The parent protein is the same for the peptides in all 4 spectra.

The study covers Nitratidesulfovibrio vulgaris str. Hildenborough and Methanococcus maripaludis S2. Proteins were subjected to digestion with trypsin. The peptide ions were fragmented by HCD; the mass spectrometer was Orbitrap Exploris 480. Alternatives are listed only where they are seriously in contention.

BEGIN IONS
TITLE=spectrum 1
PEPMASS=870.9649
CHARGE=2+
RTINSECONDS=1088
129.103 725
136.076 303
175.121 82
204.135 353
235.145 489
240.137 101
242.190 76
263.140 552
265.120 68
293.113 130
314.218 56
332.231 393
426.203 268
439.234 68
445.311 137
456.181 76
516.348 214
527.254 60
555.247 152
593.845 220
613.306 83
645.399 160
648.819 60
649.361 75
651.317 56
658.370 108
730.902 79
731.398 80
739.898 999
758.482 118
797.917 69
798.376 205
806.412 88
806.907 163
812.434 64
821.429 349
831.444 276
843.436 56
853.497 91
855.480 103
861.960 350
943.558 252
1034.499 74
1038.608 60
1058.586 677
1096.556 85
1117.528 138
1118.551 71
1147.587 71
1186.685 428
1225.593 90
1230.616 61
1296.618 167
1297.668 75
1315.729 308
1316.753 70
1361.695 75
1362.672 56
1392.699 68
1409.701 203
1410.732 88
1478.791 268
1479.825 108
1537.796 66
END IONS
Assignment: VYYEKDANLEALKGK
How sure: very high
Annotated peaks: 204.135 y2, 332.231 y3, 445.311 y4, 516.348 y5, 645.399 y6, 758.482 y7, 943.558 y9, 1058.586 y10, 1186.685 y11, 593.845 y11^2, 1315.729 y12, 658.370 y12^2, 1478.791 y13, 739.898 y13^2, 821.429 y14^2, 263.140 b2, 426.203 b3, 555.247 b4, 798.376 b6, 1225.593 b10, 1296.618 b11, 648.819 b11^2, 1409.701 b12, 1537.796 b13, 797.917 b14^2, 129.103 y1-18, 314.218 y3-18, 649.361 y12-18^2, 730.902 y13-18^2, 812.434 y14-18^2, 235.145 a2, 527.254 a4, 861.960 parent-18^2, 265.120 int. YE-28, 293.113 int. YE, 456.181 int. YYE, 136.076 Imm-Y, 731.398 y13-18^2 M+1

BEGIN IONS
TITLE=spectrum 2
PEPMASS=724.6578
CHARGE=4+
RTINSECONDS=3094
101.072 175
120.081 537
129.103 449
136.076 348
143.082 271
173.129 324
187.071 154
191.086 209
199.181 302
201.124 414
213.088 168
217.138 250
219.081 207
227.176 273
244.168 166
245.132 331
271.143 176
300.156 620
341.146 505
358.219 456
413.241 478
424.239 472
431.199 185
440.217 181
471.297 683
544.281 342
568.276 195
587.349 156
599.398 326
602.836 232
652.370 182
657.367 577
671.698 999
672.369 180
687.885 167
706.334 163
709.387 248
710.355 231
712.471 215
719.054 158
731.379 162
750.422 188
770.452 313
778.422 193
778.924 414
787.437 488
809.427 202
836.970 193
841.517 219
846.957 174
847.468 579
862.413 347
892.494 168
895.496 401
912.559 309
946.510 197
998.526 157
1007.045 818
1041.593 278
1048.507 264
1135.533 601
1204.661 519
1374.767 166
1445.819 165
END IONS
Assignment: ADLIMILLPDQVQAAVYEAEIKPNLK
How sure: very high
Annotated peaks: 471.297 y4, 599.398 y5, 712.471 y6, 841.517 y7, 912.559 y8, 1041.593 y9, 1204.661 y10, 602.836 y10^2, 652.370 y11^2, 1374.767 y12, 687.885 y12^2, 1445.819 y13, 787.437 y14^2, 836.970 y15^2, 1007.045 y18^2, 671.698 y18^3, 709.387 y19^3, 187.071 b2, 300.156 b3, 413.241 b4, 544.281 b5, 657.367 b6, 770.452 b7, 129.103 y1-18, 778.422 y14-18^2, 778.924 y14-17^2, 892.494 y16-17^2, 998.526 y18-17^2, 143.082 int. AA, 199.181 int. LI-28, 213.088 int. PD, 217.138 int. IM-28, 227.176 int. LI, 245.132 int. IM, 271.143 int. QAA, 341.146 int. PDQ, 358.219 int. LIM, 440.217 int. PDQV, 568.276 int. PDQVQ, 101.072 Imm-Q, 136.076 Imm-Y

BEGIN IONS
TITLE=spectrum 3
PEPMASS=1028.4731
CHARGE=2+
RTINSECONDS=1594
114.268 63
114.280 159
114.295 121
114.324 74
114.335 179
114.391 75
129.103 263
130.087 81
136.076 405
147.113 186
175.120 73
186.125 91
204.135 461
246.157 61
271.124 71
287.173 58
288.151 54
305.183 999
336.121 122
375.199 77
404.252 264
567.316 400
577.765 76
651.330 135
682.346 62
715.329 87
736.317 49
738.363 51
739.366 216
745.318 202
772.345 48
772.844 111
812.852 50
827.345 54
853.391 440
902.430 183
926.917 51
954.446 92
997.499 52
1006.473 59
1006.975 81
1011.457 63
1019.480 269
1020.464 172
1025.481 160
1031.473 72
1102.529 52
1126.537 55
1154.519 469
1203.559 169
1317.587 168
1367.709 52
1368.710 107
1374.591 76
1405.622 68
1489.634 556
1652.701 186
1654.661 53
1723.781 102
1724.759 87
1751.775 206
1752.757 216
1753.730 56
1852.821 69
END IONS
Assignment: MRYSISDTAEYGDYVTGK
How sure: very high
Annotated peaks: 147.113 y1, 204.135 y2, 305.183 y3, 404.252 y4, 567.316 y5, 682.346 y6, 739.366 y7, 902.430 y8, 1031.473 y9, 1203.559 y11, 1405.622 y13, 288.151 b2, 651.330 b5, 738.363 b6, 853.391 b7, 954.446 b8, 1025.481 b9, 1154.519 b10, 577.765 b10^2, 1317.587 b11, 1489.634 b13, 745.318 b13^2, 1652.701 b14, 1751.775 b15, 1852.821 b16, 926.917 b16^2, 129.103 y1-18, 130.087 y1-17, 186.125 y2-18, 287.173 y3-18, 271.124 b2-17, 736.317 b13-18^2, 1723.781 a15, 336.121 int. YGD, 136.076 Imm-Y

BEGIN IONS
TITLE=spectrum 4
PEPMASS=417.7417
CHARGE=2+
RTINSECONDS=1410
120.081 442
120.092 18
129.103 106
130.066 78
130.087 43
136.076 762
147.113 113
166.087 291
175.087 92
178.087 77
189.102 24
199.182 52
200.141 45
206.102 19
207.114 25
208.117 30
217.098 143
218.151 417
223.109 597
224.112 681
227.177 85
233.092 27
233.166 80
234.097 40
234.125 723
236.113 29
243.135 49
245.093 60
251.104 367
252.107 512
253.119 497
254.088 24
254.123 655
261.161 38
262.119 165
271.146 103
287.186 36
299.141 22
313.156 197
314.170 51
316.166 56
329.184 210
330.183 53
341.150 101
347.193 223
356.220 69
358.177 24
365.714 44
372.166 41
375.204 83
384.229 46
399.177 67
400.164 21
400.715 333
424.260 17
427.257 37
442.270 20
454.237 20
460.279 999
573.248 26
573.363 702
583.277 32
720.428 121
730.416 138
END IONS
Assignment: NFILEAK
How sure: very high
Annotated peaks: 147.113 y1, 218.151 y2, 347.193 y3, 460.279 y4, 573.363 y5, 287.186 y5^2, 720.428 y6, 262.119 b2, 375.204 b3, 129.103 y1-18, 130.087 y1-17, 200.141 y2-18, 329.184 y3-18, 442.270 y4-18, 245.093 b2-17, 358.177 b3-17, 234.125 a2, 314.170 int. LEA, 356.220 int. ILE, 427.257 int. ILEA, 120.081 Imm-F

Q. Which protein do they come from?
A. Ketol-acid reductoisomerase (NADP(+)) (ilvC, Q72CA6, Nitratidesulfovibrio vulgaris).

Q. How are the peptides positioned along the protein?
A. VYYEKDANLEALKGK (3-17), ADLIMILLPDQVQAAVYEAEIKPNLK (73-98), MRYSISDTAEYGDYVTGK (246-263), NFILEAK (289-295).

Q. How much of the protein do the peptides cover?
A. Coverage by residue: 66 of 331 (20%).